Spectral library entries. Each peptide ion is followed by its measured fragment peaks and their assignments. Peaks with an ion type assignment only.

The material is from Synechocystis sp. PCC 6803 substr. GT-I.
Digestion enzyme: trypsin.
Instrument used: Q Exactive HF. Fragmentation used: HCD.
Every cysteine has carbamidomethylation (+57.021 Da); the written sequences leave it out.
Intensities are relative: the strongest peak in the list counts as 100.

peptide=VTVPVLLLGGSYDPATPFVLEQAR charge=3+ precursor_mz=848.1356
175.119 4 y1
183.113 9 b2-H2O
197.129 7 internal VP
217.134 10 internal PF-CO
245.129 12 internal PF
252.134 3 y4(2+)
270.145 12 internal PAT
282.182 9 b3-H2O
310.212 14 internal PVL
344.196 4 internal PFV
374.215 7 y3
379.234 2 b4-H2O
423.296 13 internal PVLL
480.269 23 y8(2+)
503.257 13 y4
521.788 3 y9-H2O(2+)
530.792 6 y9(2+)
536.381 8 internal PVLLL
591.387 3 b6-H2O
605.831 8 y11-H2O(2+)
614.838 5 y11(2+)
616.341 23 y5
704.469 6 b7-H2O
715.410 18 y6
722.480 3 b7
817.554 7 b8-H2O
862.479 14 y7
959.531 100 y8
1060.579 14 y9
1131.624 5 y10
1210.658 8 y11-H2O
1228.668 32 y11
1343.701 6 y12
1707.821 4 y16
Probability: 99%

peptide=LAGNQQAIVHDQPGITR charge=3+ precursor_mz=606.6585
157.134 87 a2
172.071 9 internal GN
175.119 10 y1
185.128 49 b2
243.109 13 internal NQ
300.130 10 internal GNQ
313.188 12 internal QAI
371.167 12 internal NQQ
462.239 43 y8(2+)
511.773 28 y9(2+)
543.326 69 y5
568.318 9 y10(2+)
603.833 50 y11(2+)
658.857 16 y12-H2O(2+)
659.351 53 y12-NH3(2+)
667.862 14 y12(2+)
671.384 38 y6
722.885 13 y13-H2O(2+)
723.380 62 y13-NH3(2+)
786.410 45 y7
788.917 12 y14(2+)
808.909 15 y15-NH3(2+)
817.423 71 y15(2+)
817.924 100 y15(2+) isotope
852.939 59 y16(2+)
923.467 90 y8
1022.537 51 y9
1135.617 33 y10
1206.659 19 y11
Probability: 99%

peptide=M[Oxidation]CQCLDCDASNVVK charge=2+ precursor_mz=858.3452
129.102 10 y1-H2O
130.086 12 y1-NH3
147.113 31 y1
244.075 13 b2-CH4SO
246.181 40 y2
280.079 13 a2
289.096 11 internal CQ
301.151 4 internal SNV
308.073 100 b2
345.250 11 y3
372.135 18 b3-CH4SO
436.132 62 b3
459.292 19 y4
532.165 4 b4-CH4SO
546.325 28 y5
568.167 5 a4
579.137 4 b4-NH3
596.163 23 b4
617.362 31 y6
695.805 10 y12-H2O(2+)
709.246 14 b5
732.387 24 y7
824.273 15 b6
826.346 14 parent-CH4SO(2+)
849.825 5 parent-NH3(2+)
892.418 57 y8
1007.447 95 y9
1099.331 6 b8
1120.530 62 y10
1263.534 6 y11-NH3
1280.563 93 y11
1371.446 4 b11
1390.605 5 y12-H2O
1391.599 35 y12-NH3
1408.623 33 y12
1568.652 4 y13
Probability: 99%

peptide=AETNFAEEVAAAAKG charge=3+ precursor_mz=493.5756
102.055 63 imm(E)
115.087 14 internal AA-CO
120.081 27 imm(F)
143.082 19 internal AA
143.118 8 internal VA-CO
171.113 10 internal VA
173.092 43 a2
187.108 7 y2-NH3
200.140 52 internal AK
201.087 47 b2
204.135 60 y2
214.119 33 internal AAA
216.098 21 internal TN
219.112 6 internal FA
241.082 12 internal EE-H2O
242.150 6 internal VAA
244.645 8 y6(2+)
257.160 8 y3-H2O
259.093 14 internal EE
262.119 9 internal NF
271.176 7 internal AAK
275.172 38 y3
285.156 27 internal AAAA
302.134 7 b3
330.130 13 internal AEE
342.214 6 internal AAAK
346.209 56 y4
348.155 7 internal FAE
363.166 12 internal TNF
371.194 6 internal EVAA
416.178 9 b4
417.246 75 y5
488.283 100 y6
535.252 8 a5
545.233 8 b5-H2O
546.221 10 b5-NH3
563.246 38 b5
587.351 29 y7
617.258 10 b6-NH3
634.282 11 b6
716.395 17 y8
745.314 9 b7-H2O
746.300 8 b7-NH3
763.325 14 b7
845.439 19 y9
874.359 13 b8-H2O
875.343 15 b8-NH3
892.368 23 b8
916.475 4 y10
Probability: 99%

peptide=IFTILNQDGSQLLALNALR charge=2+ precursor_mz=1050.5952
175.119 24 y1
187.144 12 internal TI-CO
197.129 7 internal TI-H2O
215.140 11 internal TI
227.176 7 internal IL
233.165 16 a2
261.160 31 b2
288.203 9 y2
344.197 62 b3-H2O
359.241 10 y3
362.207 60 b3
447.296 15 a4
457.281 31 b4-H2O
473.283 33 y4
475.291 28 b4
570.366 9 b5-H2O
586.367 33 y5
657.405 60 y6
770.489 34 y7
883.573 21 y8
1011.631 15 y9
1098.672 12 y10
1155.684 61 y11
1270.713 62 y12
1381.753 12 y13-NH3
1398.771 47 y13
1495.793 16 y14-NH3
1512.814 100 y14
1608.874 11 y15-NH3
1609.884 13 b15-H2O
1625.899 57 y15
1738.975 7 y16
Probability: 99%